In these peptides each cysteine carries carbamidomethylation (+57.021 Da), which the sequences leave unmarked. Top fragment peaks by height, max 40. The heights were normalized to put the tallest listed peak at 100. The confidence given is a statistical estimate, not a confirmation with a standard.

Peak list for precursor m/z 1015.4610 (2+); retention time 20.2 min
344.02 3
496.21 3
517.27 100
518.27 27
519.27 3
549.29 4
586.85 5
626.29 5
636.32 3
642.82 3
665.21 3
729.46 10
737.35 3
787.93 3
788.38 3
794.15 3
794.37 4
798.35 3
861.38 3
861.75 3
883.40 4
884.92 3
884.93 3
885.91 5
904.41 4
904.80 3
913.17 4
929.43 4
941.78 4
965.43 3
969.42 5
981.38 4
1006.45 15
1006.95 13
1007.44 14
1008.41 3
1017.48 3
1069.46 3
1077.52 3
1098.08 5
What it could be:
  GDFTKSTGSTSSQTQPGTGW, almost certain, 99%
Mods: none | Chemical formula: C85H128N24O34 | Calculated monoisotopic mass: 2028.9025 Da | Matched intensity: 59% | Cleavages seen: 7 of 19 | Protein's organism: Homo sapiens | Measured neutral mass: 2028.907 Da
Peak labels: 517.27 = y5+, 518.27 = y5+ M+1, 549.29 = b5+, 636.32 = b6+, 729.46 = y7-NH3+, 737.35 = b7+, 794.37 = b8+, 929.43 = y18++, 965.43 = b10-NH3+, 1006.45 = precursor-H2O++, 1069.46 = b11+

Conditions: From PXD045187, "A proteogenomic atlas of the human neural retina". Organism of origin: Homo sapiens. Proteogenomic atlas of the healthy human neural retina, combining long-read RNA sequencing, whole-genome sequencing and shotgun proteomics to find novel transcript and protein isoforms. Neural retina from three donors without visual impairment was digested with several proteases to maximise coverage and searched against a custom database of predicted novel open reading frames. The sample: material: neural retina; clinical group: healthy (no visual impairment). For digestion, chymotrypsin was used. Recorded on timsTOF Pro 2. Low-resolution MS/MS; allow 0.5 m/z on fragment masses.